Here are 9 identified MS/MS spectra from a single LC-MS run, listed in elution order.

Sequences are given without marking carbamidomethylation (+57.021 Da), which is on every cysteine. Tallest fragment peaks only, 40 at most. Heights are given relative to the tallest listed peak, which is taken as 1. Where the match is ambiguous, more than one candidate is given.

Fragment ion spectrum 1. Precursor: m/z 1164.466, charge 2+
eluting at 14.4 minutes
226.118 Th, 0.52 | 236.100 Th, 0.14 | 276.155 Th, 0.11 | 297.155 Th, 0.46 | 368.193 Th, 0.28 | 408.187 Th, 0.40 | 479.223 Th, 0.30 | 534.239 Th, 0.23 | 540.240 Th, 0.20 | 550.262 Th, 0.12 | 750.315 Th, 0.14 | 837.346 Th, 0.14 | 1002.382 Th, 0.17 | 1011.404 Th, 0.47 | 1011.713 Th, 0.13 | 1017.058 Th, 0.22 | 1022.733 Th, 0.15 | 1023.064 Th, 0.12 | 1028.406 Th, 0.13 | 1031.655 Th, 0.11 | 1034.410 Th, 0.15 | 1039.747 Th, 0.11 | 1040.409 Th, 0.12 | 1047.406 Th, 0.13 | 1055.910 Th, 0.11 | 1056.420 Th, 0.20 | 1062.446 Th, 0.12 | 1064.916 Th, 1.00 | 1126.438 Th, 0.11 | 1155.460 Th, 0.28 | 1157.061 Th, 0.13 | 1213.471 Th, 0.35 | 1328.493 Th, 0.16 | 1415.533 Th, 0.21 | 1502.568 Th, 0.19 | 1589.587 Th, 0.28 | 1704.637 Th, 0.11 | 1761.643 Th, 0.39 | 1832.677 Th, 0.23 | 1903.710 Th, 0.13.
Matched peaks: [(276.155, "y(2)"), (534.239, "y(4)"), (750.315, "y(6)"), (837.346, "y(7)"), (1011.404, "y(9)"), (1126.438, "y(10)"), (1213.471, "y(11)"), (1328.493, "y(12)"), (1415.533, "y(13)"), (1502.568, "y(14)"), (1589.587, "y(15)"), (1704.637, "y(16)"), (1761.643, "y(17)"), (1832.677, "y(18)"), (1903.710, "y(19)"), (1064.916, "y(21)(2+)"), (297.155, "b(3)"), (1055.910, "y(21)-H2O(2+)"), (408.187, "b(4)-NH3"), (479.223, "b(5)-NH3"), (550.262, "b(6)-NH3"), (1155.460, "precursor-H2O(2+)"), (226.118, "internal PQ"), (368.193, "internal APQA"), (540.240, "internal PQAAGD"), (1056.420, "y(21)-H2O(2+)+i")]
Peptide call: QAPQAAGDSSSDSDSSSSEEEEK - secure, 99%
Protein match: Nucleolar and coiled-body phosphoprotein 1 (Nolc1, E9Q5C9) | Residues: 465-487

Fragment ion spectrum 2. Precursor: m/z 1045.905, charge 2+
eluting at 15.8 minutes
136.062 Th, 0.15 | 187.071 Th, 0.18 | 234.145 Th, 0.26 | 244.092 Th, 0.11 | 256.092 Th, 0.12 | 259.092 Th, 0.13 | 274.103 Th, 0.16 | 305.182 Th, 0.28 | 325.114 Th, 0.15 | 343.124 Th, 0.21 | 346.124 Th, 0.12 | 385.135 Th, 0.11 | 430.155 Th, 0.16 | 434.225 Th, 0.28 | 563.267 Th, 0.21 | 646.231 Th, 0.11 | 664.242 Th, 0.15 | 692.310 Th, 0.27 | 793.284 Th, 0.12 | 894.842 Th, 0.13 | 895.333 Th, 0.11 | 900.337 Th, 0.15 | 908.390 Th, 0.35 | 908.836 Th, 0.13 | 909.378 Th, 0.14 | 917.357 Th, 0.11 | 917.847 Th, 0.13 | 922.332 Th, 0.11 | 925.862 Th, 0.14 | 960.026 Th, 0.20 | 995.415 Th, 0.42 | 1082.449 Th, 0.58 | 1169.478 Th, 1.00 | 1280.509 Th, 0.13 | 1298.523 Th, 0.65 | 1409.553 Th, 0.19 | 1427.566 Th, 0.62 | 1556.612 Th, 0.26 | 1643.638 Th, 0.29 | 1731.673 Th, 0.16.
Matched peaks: [(234.145, "y(2)"), (305.182, "y(3)"), (434.225, "y(4)"), (563.267, "y(5)"), (692.310, "y(6)"), (908.390, "y(8)"), (995.415, "y(9)"), (1082.449, "y(10)"), (1169.478, "y(11)"), (1298.523, "y(12)"), (1427.566, "y(13)"), (1556.612, "y(14)"), (1643.638, "y(15)"), (187.071, "b(2)"), (274.103, "b(3)"), (664.242, "b(7)"), (793.284, "b(8)"), (922.332, "b(9)"), (1280.509, "y(12)-H2O"), (1409.553, "y(13)-H2O"), (256.092, "b(3)-H2O"), (343.124, "b(4)-H2O"), (430.155, "b(5)-H2O"), (646.231, "b(7)-H2O"), (259.092, "internal EE"), (346.124, "internal SEE")]
Peptide call: ADSSSSEEESSSSEEEEASK - secure, 99%
Protein match: Nucleolar and coiled-body phosphoprotein 1 (Nolc1, E9Q5C9) | Residues: 427-446

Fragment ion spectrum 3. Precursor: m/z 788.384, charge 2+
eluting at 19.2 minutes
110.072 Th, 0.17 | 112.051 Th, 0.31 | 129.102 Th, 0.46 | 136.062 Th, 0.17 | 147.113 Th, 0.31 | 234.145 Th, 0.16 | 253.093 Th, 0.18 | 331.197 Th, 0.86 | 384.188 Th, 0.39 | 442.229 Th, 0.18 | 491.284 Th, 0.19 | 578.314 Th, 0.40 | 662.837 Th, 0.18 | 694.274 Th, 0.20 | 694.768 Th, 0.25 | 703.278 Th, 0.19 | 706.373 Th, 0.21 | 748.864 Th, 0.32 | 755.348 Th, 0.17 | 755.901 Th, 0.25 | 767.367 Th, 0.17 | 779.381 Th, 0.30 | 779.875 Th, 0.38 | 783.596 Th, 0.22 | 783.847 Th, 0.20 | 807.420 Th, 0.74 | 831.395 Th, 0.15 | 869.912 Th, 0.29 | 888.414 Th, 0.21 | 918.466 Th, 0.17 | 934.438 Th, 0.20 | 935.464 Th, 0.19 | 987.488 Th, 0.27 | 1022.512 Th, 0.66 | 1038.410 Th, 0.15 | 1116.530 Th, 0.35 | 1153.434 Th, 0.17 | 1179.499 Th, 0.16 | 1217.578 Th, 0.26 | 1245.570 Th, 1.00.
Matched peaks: [(147.113, "y(1)"), (234.145, "y(2)"), (331.197, "y(3)"), (831.395, "b(8)"), (888.414, "b(9)"), (987.488, "b(10)"), (1116.530, "b(11)"), (1245.570, "b(12)"), (129.102, "y(1)-H2O"), (442.229, "y(4)-H2O"), (1217.578, "a(12)"), (779.381, "precursor-H2O(2+)"), (779.875, "precursor-NH3(2+)")]
Peptide call: RGISSSNEGVEEPSK - secure, 99%
Protein match: CDKN2A-interacting protein (Cdkn2aip, Q8BI72) | Residues: 121-135
Probable co-eluting peptide: APNTPASGANGDGSM(ox)SQTQSGSTVK (3+, m/z 789.36): b(4) 384.188, y(5) 491.284, y(6) 578.314, y(7) 706.373, b(9) 767.367, y(8) 807.420, y(10) 1022.512

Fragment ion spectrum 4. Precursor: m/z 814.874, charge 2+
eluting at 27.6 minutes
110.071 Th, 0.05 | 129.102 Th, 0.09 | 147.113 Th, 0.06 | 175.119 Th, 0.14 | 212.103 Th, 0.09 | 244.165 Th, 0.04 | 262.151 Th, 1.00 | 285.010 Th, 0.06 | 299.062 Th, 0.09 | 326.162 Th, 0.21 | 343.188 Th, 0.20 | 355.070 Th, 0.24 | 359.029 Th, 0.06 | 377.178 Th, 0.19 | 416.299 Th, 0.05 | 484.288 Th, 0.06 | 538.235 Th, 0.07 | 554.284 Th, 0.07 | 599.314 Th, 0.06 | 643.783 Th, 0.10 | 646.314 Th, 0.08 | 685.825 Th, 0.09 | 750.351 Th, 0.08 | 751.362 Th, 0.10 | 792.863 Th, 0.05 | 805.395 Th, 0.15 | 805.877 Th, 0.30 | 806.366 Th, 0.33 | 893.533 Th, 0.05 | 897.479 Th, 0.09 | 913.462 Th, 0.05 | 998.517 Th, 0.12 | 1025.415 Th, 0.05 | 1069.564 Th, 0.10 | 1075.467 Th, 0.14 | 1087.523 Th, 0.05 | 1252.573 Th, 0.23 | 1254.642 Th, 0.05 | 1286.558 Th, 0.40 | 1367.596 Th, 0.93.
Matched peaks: [(175.119, "y(1)"), (262.151, "y(2)"), (377.178, "y(3)"), (1075.467, "y(11)"), (538.235, "y(11)(2+)"), (1286.558, "y(13)"), (643.783, "y(13)(2+)"), (343.188, "b(2)"), (554.284, "b(4)"), (1252.573, "b(12)"), (1367.596, "b(13)"), (326.162, "b(2)-NH3"), (805.877, "precursor-H2O(2+)"), (806.366, "precursor-NH3(2+)"), (212.103, "internal PN")]
Peptide call: WRPNPGGPSTSDDSR - probable, 90%
Protein match: Zinc finger CCHC-type and RNA-binding motif-containing protein 1 (Zcrb1, Q9CZ96) | Residues: 185-199

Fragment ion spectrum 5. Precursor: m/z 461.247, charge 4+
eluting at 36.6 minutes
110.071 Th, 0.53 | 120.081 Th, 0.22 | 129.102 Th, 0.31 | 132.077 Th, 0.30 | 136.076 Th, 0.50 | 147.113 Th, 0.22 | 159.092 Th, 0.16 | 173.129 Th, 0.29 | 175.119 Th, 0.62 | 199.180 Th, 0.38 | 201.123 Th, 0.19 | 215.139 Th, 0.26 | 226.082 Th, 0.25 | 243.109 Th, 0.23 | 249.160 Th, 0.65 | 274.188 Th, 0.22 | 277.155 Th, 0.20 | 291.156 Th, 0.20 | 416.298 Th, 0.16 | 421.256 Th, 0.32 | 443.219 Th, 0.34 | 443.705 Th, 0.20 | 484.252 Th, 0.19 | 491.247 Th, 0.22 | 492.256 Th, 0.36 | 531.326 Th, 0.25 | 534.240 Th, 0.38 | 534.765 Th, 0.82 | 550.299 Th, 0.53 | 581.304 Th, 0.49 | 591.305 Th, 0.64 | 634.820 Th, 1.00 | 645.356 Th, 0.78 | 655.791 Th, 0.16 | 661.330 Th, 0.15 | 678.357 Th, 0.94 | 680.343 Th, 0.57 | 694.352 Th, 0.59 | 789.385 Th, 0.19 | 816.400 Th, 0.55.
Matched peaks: [(175.119, "y(1)"), (484.252, "y(4)"), (581.304, "y(5)"), (291.156, "y(5)(2+)"), (492.256, "y(9)(2+)"), (215.139, "a(2)"), (110.071, "imm. H")]
Peptide call: LEATHPPLPPAHPPPDR - probable, 90%
Protein match: Cyclin-K (Ccnk, O88874) | Residues: 360-376

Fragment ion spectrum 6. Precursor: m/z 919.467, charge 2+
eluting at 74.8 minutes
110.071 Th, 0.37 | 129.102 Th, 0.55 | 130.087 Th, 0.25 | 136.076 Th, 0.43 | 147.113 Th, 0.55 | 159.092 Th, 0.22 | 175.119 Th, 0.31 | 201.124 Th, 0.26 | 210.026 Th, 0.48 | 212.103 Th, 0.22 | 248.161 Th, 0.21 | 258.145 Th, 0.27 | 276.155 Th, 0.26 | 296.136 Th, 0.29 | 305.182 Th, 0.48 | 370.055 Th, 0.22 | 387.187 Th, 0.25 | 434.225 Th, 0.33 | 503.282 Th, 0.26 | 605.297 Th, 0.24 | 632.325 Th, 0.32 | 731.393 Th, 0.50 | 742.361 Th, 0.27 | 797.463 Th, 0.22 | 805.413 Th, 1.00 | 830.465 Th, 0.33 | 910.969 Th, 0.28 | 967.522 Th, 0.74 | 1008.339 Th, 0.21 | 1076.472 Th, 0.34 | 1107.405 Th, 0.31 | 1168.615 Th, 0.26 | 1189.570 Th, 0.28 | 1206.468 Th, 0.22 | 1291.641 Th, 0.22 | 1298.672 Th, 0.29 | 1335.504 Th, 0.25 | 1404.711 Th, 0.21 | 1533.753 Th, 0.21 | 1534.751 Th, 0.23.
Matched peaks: [(147.113, "y(1)"), (248.161, "y(2)"), (305.182, "y(3)"), (434.225, "y(4)"), (805.413, "y(14)(2+)"), (1404.711, "b(12)"), (1533.753, "b(13)"), (129.102, "y(1)-H2O"), (130.087, "y(1)-NH3"), (201.124, "a(2)"), (136.076, "imm. Y"), (1534.751, "b(13)+i")]
Peptide call: IDSRLEQYTNAIEGTK - probable, 90%
Protein match: Caldesmon 1 (Cald1, E9QA15) | Residues: 650-665

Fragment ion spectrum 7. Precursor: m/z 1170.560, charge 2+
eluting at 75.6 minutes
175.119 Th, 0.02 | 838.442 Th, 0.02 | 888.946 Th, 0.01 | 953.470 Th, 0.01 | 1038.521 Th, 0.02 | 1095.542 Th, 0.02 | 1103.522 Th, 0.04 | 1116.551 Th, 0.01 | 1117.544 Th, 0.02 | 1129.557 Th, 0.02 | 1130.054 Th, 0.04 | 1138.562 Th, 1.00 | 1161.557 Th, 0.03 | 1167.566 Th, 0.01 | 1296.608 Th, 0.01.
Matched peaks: [(175.119, "y(1)"), (838.442, "y(7)"), (1038.521, "y(9)"), (1167.566, "y(10)"), (1296.608, "y(11)"), (1138.562, "precursor-CH4SO(2+)"), (1161.557, "precursor-H2O(2+)")]
Peptide call: LQEEM(ox)LQREEAESTLQSFR - probable, 90%
Protein match: Vimentin (Vim, P20152) | Residues: 189-207

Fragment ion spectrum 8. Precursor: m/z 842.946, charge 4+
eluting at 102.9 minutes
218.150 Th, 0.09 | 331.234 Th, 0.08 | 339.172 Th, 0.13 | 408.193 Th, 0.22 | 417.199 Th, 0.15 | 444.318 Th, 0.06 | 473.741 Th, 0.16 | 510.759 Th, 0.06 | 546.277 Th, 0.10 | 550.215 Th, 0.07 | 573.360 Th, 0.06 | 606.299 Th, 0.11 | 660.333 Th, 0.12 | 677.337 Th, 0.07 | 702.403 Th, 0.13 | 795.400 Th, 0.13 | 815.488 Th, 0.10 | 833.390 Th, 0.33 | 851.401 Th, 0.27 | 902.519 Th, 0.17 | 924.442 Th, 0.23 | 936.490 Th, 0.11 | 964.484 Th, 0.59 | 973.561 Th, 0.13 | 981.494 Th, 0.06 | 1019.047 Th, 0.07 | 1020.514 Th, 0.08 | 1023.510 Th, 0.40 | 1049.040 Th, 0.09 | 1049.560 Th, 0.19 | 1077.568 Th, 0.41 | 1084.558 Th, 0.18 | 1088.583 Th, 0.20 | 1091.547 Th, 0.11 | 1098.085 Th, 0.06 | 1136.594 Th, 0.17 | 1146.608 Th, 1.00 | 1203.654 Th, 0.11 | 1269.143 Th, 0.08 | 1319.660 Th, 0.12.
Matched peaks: [(218.150, "y(2)"), (331.234, "y(3)"), (444.318, "y(4)"), (573.360, "y(5)"), (702.403, "y(6)"), (815.488, "y(7)"), (902.519, "y(8)"), (973.561, "y(9)"), (1088.583, "y(10)"), (1019.047, "y(19)(2+)"), (1098.085, "y(21)(2+)"), (1146.608, "y(22)(2+)"), (606.299, "b(6)"), (677.337, "b(7)"), (339.172, "b(7)(2+)"), (851.401, "b(9)"), (964.484, "b(10)"), (1077.568, "b(11)"), (1049.040, "b(21)(2+)"), (1084.558, "b(22)(2+)"), (833.390, "b(9)-H2O"), (417.199, "b(9)-H2O(2+)"), (473.741, "b(10)-H2O(2+)"), (1269.143, "b(26)-NH3(2+)"), (936.490, "a(10)")]
Peptide call: RAASGYASSLLPSAGPRPEVEALDASLEELLAK - secure, 99%
Protein match: Biogenesis of lysosome-related organelles complex 1 subunit 4 (Bloc1s4, Q8VED2) | Residues: 62-94

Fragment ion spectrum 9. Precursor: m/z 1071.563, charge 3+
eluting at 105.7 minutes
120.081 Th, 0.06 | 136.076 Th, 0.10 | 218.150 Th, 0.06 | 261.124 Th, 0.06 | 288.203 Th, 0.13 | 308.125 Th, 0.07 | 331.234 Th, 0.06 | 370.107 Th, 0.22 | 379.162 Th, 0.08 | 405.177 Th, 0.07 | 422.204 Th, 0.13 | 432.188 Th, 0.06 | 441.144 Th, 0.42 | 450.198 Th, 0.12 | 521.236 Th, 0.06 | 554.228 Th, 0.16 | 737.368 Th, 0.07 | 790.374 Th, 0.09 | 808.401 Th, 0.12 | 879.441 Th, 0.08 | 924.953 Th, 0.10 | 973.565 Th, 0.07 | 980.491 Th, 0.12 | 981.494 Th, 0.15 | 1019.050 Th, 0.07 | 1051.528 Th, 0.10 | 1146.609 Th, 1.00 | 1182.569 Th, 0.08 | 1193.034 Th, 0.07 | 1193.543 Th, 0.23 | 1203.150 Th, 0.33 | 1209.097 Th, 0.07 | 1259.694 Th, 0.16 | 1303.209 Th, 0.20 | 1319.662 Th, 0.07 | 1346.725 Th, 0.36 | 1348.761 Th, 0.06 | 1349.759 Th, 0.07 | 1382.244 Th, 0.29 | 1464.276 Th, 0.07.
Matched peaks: [(218.150, "y(2)"), (331.234, "y(3)"), (973.565, "y(9)"), (1019.050, "y(19)(2+)"), (1146.609, "y(22)(2+)"), (1203.150, "y(23)(2+)"), (1259.694, "y(24)(2+)"), (1303.209, "y(25)(2+)"), (1346.725, "y(26)(2+)"), (1382.244, "y(27)(2+)"), (450.198, "b(5)"), (521.236, "b(6)"), (432.188, "b(5)-H2O"), (790.374, "b(9)-H2O"), (422.204, "a(5)"), (308.125, "internal SGY"), (379.162, "internal ASGY"), (136.076, "imm. Y")]
Peptide call: AASGYASSLLPSAGPRPEVEALDASLEELLAK - probable, 90%
Protein match: Biogenesis of lysosome-related organelles complex 1 subunit 4 (Bloc1s4, Q8VED2) | Residues: 63-94

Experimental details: The sample under study is from Mus musculus. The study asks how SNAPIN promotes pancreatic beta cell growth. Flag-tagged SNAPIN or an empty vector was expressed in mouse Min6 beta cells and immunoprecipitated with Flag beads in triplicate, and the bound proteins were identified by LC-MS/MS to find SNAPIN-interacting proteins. Sample details: strain: Min6; material: pancreatic beta cell line cells; treatment: anti-Flag pull-down; extract: Flag immunoprecipitation eluate. Digestion protease: trypsin. The measurements used Orbitrap Fusion Lumos as the mass spectrometer and HCD for fragmentation.